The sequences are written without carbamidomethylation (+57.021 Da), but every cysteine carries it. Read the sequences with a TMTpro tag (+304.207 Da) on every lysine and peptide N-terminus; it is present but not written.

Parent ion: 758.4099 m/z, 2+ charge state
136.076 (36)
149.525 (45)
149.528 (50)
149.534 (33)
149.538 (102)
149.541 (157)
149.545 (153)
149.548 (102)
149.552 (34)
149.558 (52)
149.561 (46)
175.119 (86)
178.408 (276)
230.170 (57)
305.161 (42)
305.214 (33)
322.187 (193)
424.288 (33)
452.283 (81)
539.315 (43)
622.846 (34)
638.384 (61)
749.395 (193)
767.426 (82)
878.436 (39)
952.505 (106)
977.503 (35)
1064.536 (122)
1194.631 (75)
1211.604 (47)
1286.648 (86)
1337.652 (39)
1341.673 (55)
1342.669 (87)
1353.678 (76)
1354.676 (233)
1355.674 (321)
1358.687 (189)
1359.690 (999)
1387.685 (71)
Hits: {"FSVEGQLEFR": "99%"}
Calculated monoisotopic mass: 1514.8054 Da; Precursor mass error: -0.1 ppm; Neutral mass: 1514.805 Da
Annotated peaks: 175.119 -> y1, 305.161 -> y2-NH3, 305.214 -> cleaved tag, 322.187 -> y2, 424.288 -> a1, 452.283 -> b1, 539.315 -> b2, 638.384 -> b3, 749.395 -> y6, 767.426 -> b4, 878.436 -> y7, 952.505 -> b6, 977.503 -> y8, 1064.536 -> y9, 1194.631 -> b8

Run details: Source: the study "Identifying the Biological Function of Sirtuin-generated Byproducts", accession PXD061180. The biological material was derived from Homo sapiens. Recorded for this sample: strain: HCT116; material: cell lysate; extract: soluble fraction after 48-58 °C heat gradient; multiplexed treatments: water control, O-acetyl-ADP-ribose, ADP-ribose, nicotinamide, NAD, AMP (1 mM each). Proteins were proteolysed with trypsin. The instrument in this experiment was Orbitrap Fusion Lumos; ions were fragmented by HCD.